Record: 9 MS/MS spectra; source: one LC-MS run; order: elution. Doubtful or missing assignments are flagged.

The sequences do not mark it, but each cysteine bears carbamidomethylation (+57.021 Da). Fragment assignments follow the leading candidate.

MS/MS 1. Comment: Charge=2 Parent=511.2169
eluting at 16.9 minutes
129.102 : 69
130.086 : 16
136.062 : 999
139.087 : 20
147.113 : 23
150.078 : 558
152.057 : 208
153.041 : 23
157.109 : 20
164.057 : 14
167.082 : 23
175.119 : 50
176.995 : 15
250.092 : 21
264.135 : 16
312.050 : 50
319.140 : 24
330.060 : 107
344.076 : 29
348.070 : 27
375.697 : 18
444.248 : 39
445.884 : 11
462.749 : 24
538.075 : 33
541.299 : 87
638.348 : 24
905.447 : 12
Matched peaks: y1 +K (147.113) | y4 +PAE (444.248) | y5 +P (541.299) | y6 +P (638.348) | y1-H2O (129.102) | y1-NH3 (130.086)
Sequence: ESS[+79.9663]PPPAEK, 0.70; else ES[+79.9663]SPPPAEK, 0.20
Protein match: B-cell linker protein (Blnk, Q9QUN3)
Precursor neutral mass: 1020.419 Da

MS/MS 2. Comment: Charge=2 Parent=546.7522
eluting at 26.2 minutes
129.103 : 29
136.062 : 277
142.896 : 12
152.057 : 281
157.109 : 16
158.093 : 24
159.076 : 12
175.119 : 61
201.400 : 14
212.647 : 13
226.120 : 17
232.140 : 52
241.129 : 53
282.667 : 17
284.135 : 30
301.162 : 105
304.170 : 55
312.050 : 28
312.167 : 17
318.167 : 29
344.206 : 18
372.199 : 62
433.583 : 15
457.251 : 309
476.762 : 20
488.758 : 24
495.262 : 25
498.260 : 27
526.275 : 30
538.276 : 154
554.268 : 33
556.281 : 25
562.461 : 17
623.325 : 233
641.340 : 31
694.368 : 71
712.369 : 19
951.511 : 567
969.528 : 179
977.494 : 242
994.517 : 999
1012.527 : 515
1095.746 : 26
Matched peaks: none made
Sequence: unknown
Precursor neutral mass: 1091.490 Da

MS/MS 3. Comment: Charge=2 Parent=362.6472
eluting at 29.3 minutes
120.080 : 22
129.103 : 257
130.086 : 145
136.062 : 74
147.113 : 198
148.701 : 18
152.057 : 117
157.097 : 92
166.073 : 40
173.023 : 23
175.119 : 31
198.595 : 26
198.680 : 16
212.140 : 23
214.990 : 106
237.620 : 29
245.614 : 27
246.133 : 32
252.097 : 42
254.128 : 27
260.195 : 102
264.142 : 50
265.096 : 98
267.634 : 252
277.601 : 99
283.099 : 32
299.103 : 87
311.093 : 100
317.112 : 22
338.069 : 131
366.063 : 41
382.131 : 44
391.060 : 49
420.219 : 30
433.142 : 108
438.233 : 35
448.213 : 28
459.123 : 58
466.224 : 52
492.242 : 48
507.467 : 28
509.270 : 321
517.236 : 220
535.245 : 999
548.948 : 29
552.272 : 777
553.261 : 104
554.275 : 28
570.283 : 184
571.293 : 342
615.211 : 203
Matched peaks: none made
Sequence: unidentified
Precursor neutral mass: 723.280 Da

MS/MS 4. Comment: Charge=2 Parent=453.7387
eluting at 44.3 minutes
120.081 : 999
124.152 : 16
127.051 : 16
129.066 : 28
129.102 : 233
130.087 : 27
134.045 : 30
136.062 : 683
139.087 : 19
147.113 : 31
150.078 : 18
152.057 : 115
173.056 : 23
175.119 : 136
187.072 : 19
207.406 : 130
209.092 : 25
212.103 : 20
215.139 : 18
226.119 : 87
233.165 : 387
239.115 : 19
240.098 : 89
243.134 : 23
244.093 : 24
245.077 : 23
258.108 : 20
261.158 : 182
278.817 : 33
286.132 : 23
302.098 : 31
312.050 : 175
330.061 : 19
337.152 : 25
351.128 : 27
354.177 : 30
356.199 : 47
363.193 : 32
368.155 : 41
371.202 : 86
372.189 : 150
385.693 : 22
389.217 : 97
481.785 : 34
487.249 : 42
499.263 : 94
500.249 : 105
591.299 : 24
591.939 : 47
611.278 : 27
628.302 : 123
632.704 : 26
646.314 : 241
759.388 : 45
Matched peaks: y1 +K (147.113) | y3 +QN (389.217) | y6 +LEQ (759.388) | b2 +FL (261.158) | b5 +EQQ (646.314) | y1-H2O (129.102) | y1-NH3 (130.087) | y6-H2O²⁺ (371.202) | b3-H2O (372.189) | b4-H2O (500.249) | b5-H2O (628.302) | a2 (233.165) | int. LE-CO (215.139) | int. EQ-H2O (240.098) | int. LE (243.134) | int. EQ (258.108) | imm F (120.081)
Sequence: FLEQQNK, 0.65; else none of these, 0.35
Precursor neutral mass: 905.463 Da

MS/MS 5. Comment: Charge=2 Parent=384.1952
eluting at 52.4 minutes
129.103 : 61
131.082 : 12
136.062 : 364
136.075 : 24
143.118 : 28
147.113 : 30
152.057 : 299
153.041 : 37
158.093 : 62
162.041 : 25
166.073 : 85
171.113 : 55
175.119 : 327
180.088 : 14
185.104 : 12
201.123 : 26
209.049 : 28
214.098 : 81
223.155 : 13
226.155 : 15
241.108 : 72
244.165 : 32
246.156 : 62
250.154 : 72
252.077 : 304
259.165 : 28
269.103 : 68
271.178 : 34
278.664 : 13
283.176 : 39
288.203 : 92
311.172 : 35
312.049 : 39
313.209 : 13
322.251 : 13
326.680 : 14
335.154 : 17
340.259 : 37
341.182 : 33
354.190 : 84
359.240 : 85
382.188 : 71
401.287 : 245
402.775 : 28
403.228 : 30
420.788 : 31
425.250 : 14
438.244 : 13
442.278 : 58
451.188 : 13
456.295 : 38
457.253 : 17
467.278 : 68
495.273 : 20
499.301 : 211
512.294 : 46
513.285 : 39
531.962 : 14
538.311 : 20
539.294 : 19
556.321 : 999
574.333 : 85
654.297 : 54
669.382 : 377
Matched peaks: y1 +R (175.119) | y2 +A (246.156) | y3 +L (359.240) | y6 +GGT[+79.9663] (654.297) | b2 +LG (171.113) | y1-NH3 (158.093) | y4-H3PO4 (442.278) | y5-H3PO4 (499.301) | y5-H3PO4²⁺ (250.154) | y6-H3PO4 (556.321) | y6-H3PO4²⁺ (278.664) | b4-H3PO4 (311.172) | a2 (143.118)
Sequence: LGGT[+79.9663]LAR, 0.95
Formula: C29H55N10O12P
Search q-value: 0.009
Precursor neutral mass: 766.376 Da
Residues the ladder does not order: G3-T4

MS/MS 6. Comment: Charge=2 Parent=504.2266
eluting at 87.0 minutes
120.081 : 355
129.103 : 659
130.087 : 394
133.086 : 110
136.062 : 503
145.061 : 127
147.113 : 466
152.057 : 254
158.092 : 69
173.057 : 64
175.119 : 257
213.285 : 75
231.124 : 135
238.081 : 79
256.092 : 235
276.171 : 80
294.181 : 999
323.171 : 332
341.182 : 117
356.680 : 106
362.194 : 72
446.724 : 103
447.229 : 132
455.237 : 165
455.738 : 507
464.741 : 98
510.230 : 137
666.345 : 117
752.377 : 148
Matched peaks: none made
Sequence: none found
Precursor neutral mass: 1006.439 Da

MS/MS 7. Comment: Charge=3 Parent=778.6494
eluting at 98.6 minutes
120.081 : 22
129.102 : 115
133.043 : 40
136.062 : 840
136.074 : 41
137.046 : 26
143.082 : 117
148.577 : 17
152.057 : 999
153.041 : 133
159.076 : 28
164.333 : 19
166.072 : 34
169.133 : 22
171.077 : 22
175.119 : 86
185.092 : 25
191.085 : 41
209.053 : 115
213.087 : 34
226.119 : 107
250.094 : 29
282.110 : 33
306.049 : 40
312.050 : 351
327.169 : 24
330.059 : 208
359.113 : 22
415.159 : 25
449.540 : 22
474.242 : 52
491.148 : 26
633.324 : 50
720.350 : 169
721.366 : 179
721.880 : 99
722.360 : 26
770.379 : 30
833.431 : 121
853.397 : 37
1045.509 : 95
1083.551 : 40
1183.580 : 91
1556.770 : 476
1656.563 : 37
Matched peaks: y1 +R (175.119) | y5 (633.324) | y6 +S (720.350) | y7 +L (833.431) | y9 +PD (1045.509) | a2 (191.085) | imm C(cam) (133.043)
Sequence: SMCENSPQTSS[+79.9663]PDLSSEELR, 0.35; else SMCENS[+79.9663]PQTSSPDLSSEELR, 0.30; else SMCENSPQTS[+79.9663]SPDLSSEELR, 0.10; else S[+79.9663]MCENSPQTSSPDLSSEELR, 0.05; else none of these, 0.20
Precursor neutral mass: 2332.926 Da

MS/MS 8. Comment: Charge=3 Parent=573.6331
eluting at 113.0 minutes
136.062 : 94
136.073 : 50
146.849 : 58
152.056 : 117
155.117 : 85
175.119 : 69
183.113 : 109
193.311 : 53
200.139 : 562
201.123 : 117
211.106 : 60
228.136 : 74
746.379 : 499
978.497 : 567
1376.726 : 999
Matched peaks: y1 +R (175.119) | y8 (978.497) | y11 +IER (1376.726) | y12²⁺ +D (746.379) | b2 +NL (228.136) | b2-NH3 (211.106) | a2 (200.139) | imm Y (136.073)
Sequence: NLDIERPTYTNLNR, 0.75; else none of these, 0.25
Precursor neutral mass: 1717.877 Da

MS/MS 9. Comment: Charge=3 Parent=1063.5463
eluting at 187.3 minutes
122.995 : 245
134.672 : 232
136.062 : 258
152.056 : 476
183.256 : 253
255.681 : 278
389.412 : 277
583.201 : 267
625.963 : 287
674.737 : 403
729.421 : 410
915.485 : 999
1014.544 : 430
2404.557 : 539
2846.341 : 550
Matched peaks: y7 (729.421) | y9 +GE (915.485) | y10 +V (1014.544)
Sequence: ILTVEDHYYEGGIGEAVSAAVVGEPGVTVTR, 0.60; else none of these, 0.40
Precursor neutral mass: 3187.617 Da

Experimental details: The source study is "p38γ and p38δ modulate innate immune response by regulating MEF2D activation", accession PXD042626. Biological source: Mus musculus. Proteolysis: trypsin. Measurements were performed with Q Exactive HF as the instrument.